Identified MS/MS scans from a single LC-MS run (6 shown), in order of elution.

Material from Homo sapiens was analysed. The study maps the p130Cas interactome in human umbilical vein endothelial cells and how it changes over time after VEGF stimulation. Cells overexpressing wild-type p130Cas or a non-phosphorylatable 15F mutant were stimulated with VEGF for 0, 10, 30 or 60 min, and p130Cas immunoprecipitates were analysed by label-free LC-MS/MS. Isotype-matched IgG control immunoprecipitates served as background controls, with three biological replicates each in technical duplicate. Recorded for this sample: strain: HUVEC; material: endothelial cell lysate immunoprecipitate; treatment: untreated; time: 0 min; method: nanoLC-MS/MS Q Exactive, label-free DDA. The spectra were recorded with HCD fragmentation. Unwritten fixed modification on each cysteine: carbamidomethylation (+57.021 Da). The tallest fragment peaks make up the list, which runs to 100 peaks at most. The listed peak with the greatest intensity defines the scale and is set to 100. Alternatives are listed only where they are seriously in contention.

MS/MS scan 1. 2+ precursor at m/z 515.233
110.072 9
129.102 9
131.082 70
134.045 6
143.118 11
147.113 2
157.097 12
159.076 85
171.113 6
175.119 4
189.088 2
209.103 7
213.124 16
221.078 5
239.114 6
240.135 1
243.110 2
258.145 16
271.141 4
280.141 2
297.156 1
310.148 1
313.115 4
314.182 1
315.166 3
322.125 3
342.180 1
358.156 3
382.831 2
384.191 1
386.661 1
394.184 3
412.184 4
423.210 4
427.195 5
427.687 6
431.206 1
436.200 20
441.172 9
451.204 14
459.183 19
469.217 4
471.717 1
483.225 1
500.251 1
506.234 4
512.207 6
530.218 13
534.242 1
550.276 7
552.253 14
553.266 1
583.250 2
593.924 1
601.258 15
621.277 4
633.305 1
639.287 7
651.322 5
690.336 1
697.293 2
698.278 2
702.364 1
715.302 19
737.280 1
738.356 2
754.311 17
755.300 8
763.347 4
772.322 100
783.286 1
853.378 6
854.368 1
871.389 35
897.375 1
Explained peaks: y1+ 134.045, y2+ 221.078, y3+ 322.125, y4+ 459.183, y5+ 530.218, y6+ 601.258, y7+ 715.302, y7++ 358.156, y8+ 772.322, y8++ 386.661, y9+ 871.389, y9++ 436.200, y10++ 471.717, b2+ 159.076, b3+ 258.145, b4+ 315.166, b6+ 500.251, y4-H2O+ 441.172, y5-H2O+ 512.207, y6-H2O+ 583.250, y7-H2O+ 697.293, y7-NH3+ 698.278, y8-H2O+ 754.311, y8-NH3+ 755.300, y9-H2O+ 853.378, y9-NH3+ 854.368, y9-H2O++ 427.195, y9-NH3++ 427.687, b3-H2O+ 240.135, b4-H2O+ 297.156, b5-NH3+ 412.184, b6-NH3+ 483.225, b8-H2O+ 690.336, a2+ 131.082, precursor-H2O++ 506.234, VG-CO internal 129.102, AV-CO internal 143.118, VG internal 157.097, AV internal 171.113, TS internal 189.088, AH internal 209.103, HT internal 239.114, GNA internal 243.110, VGN internal 271.141, AAH internal 280.141, AVGN internal 342.180, NAAH internal 394.184, imm. H 110.072
Candidate sequences:
1) SAVGNAAHTSD (confidence 0.99)
Protein match: Breast cancer anti-estrogen resistance protein 1 (BCAR1, P56945)

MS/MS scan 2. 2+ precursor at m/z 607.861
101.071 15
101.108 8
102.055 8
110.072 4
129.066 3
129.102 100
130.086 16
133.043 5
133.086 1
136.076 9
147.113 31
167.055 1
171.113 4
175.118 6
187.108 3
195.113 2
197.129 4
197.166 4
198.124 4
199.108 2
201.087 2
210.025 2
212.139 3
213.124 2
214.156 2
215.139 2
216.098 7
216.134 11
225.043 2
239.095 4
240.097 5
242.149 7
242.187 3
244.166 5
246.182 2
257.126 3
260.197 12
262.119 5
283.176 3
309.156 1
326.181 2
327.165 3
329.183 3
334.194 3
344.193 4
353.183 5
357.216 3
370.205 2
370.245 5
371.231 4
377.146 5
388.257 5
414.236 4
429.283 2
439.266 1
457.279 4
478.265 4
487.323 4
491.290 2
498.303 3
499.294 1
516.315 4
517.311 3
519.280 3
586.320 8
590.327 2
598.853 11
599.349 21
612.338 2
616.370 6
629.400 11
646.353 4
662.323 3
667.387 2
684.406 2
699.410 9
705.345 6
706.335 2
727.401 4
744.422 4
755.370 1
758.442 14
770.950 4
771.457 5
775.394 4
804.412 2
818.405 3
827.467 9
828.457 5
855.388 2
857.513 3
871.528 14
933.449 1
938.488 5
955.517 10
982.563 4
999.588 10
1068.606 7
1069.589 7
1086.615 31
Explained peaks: y1+ 147.113, y2+ 260.197, y3+ 388.257, y4+ 516.315, y5+ 629.400, y6+ 758.442, y7+ 871.528, y8+ 999.588, y9+ 1086.615, b2+ 216.134, b3+ 344.193, b4+ 457.279, b5+ 586.320, b6+ 699.410, b7+ 827.467, b7++ 414.236, b8+ 955.517, b8++ 478.265, b9+ 1068.606, y1-H2O+ 129.102, y1-NH3+ 130.086, y2-H2O+ 242.187, y3-H2O+ 370.245, y3-NH3+ 371.231, y4-H2O+ 498.303, y4-NH3+ 499.294, y8-NH3+ 982.563, y8-H2O++ 491.290, y9-NH3+ 1069.589, b2-H2O+ 198.124, b2-NH3+ 199.108, b3-H2O+ 326.181, b3-NH3+ 327.165, b4-H2O+ 439.266, b8-NH3+ 938.488, a1+ 101.108, a4+ 429.283, precursor-H2O++ 598.853, precursor-NH3++ 599.349, QL-CO internal 214.156, SQ internal 216.098, QL internal 242.149, QQ internal 257.126, SQL internal 329.183, imm. Q 101.071, imm. E 102.055
Candidate sequences:
1) KSQLELQQLK (confidence 0.99)
Protein match: Breast cancer anti-estrogen resistance protein 1 (BCAR1, P56945)

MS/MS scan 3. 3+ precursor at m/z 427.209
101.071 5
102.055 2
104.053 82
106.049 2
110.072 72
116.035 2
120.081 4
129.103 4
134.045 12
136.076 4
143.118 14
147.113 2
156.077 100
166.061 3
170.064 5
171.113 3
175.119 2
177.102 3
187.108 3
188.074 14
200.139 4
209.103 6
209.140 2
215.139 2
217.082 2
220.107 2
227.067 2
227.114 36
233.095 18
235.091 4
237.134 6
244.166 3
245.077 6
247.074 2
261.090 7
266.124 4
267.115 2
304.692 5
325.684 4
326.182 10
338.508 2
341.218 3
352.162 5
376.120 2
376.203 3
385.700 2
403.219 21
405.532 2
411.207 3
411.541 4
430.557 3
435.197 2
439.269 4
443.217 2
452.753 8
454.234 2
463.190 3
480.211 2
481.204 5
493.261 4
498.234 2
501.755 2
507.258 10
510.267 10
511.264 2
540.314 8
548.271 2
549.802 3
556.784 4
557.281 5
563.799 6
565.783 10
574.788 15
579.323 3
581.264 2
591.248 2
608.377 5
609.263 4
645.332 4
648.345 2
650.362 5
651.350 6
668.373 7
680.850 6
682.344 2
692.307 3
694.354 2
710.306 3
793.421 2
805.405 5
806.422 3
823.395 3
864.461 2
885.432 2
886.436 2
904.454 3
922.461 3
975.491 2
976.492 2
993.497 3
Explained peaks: y1+ 156.077, y2+ 227.114, y3+ 326.182, y4+ 439.269, y5+ 540.314, y6+ 668.373, y7++ 403.219, y8++ 452.753, y9++ 510.267, y10++ 574.788, b2+ 261.090, b3+ 376.120, y2-H2O+ 209.103, y6-H2O+ 650.362, y6-NH3+ 651.350, y6-H2O++ 325.684, y9-NH3++ 501.755, y10-H2O++ 565.783, a2+ 233.095, VA-CO internal 143.118, VA internal 171.113, VH-CO internal 209.140, TL internal 215.139, ED-CO internal 217.082, ED-H2O internal 227.067, VH internal 237.134, ED internal 245.077, HQ internal 266.124, DVH internal 352.162, EDVH internal 481.204, imm. Q 101.071, imm. E 102.055, imm. M 104.053, imm. H 110.072
Candidate sequences:
1) MEDVHQTLVAH (confidence 0.99)
Protein match: Breast cancer anti-estrogen resistance protein 1 (BCAR1, P56945)

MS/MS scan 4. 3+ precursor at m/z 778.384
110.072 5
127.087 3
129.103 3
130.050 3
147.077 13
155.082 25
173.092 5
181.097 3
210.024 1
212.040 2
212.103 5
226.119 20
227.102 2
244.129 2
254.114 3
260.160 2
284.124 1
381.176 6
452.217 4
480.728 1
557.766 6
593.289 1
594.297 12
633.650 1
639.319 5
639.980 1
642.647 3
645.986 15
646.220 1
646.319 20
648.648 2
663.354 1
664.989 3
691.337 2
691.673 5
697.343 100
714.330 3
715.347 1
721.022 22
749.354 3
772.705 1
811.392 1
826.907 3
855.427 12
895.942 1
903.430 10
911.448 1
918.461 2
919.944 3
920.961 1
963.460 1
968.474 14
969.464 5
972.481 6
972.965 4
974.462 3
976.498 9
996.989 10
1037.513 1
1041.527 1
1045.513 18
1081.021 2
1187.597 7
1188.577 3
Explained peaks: y1+ 147.077, y2+ 260.160, y6+ 663.354, y9+ 976.498, y11+ 1187.597, y11++ 594.297, y16++ 826.907, y17++ 855.427, y18++ 919.944, y19++ 968.474, y20++ 996.989, y21++ 1045.513, y21+++ 697.343, y22++ 1081.021, y22+++ 721.022, b2+ 173.092, b3+ 244.129, b22++ 1037.513, y1-NH3+ 130.050, y18-NH3++ 911.448, b2-H2O+ 155.082, b3-H2O+ 226.119, precursor-NH3+++ 772.705, GPE internal 284.124, PGPE internal 381.176, imm. H 110.072
Candidate sequences:
1) ATAPGPEGGGTLHPNPTDKTSSIQ (confidence 0.99)
Protein match: Breast cancer anti-estrogen resistance protein 1 (BCAR1, P56945)

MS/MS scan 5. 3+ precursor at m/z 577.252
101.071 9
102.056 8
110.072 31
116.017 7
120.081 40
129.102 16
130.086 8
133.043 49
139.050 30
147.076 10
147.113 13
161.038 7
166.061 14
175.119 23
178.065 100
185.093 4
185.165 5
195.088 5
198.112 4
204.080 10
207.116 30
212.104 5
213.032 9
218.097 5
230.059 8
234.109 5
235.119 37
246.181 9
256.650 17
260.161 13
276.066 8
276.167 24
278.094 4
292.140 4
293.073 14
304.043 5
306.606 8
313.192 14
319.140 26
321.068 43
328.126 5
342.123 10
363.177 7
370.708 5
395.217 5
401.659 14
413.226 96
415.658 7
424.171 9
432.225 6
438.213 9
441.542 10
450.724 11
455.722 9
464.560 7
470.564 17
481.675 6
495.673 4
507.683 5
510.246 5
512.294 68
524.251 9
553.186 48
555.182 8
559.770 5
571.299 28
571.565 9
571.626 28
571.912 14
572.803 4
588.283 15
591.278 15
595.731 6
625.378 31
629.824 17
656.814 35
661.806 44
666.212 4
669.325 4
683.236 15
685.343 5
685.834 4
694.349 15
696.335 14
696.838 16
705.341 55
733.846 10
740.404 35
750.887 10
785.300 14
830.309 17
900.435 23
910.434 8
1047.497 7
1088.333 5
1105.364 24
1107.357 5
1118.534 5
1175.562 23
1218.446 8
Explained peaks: y1+ 175.119, y2+ 276.167, y3+ 413.226, y3++ 207.116, y4+ 512.294, y4++ 256.650, y5+ 625.378, y5++ 313.192, y6+ 740.404, y6++ 370.708, y7+ 900.435, y7++ 450.724, y8+ 1047.497, y8++ 524.251, y9+ 1118.534, y9++ 559.770, y10+ 1175.562, y10++ 588.283, y11++ 656.814, y11+++ 438.213, y12++ 705.341, y12+++ 470.564, b2+ 321.068, b4+ 555.182, b4++ 278.094, b5++ 306.606, b6+ 683.236, b6++ 342.123, b7+ 830.309, b7++ 415.658, b8++ 495.673, b9+ 1105.364, b9++ 553.186, b10+ 1218.446, y3-H2O+ 395.217, y3-H2O++ 198.112, y12-H2O++ 696.335, a1+ 133.043, a2+ 293.073, HG internal 195.088, PH internal 235.119, CD internal 276.066, PHG internal 292.140, PHGA internal 363.177, PHGAF internal 510.246, imm. H 110.072, imm. F 120.081, y12-H2O++ iso1 696.838
Candidate sequences:
1) CCPHGAFCDLVHTR (confidence 0.99)
Protein match: Progranulin (GRN, P28799)

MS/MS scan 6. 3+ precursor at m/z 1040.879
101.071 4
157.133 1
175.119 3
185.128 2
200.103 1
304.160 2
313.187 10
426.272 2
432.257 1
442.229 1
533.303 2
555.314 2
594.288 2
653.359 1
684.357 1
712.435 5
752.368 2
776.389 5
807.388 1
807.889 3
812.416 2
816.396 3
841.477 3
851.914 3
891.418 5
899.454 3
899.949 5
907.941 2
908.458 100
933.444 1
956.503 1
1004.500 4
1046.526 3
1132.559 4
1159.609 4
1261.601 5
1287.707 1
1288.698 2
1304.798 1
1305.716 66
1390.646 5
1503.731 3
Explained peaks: y1+ 175.119, y2+ 304.160, y3+ 432.257, y4+ 533.303, y6+ 776.389, y7+ 891.418, y8+ 1004.500, y9+ 1132.559, y10+ 1261.601, y11+ 1390.646, y12+ 1503.731, y12++ 752.368, y13++ 816.396, y14++ 851.914, y15++ 908.458, y13-H2O++ 807.388, y13-NH3++ 807.889, y15-H2O++ 899.454, y15-NH3++ 899.949, AL-CO internal 157.133, AL internal 185.128, AQ internal 200.103, IAQ internal 313.187, IAQL internal 426.272, AQLE internal 442.229, imm. Q 101.071
Candidate sequences:
1) KYKASITALEAKIAQLEEQLDNETKER picked at isotope +1 (confidence 0.90)
Protein match: Myosin-9 (MYH9, P35579)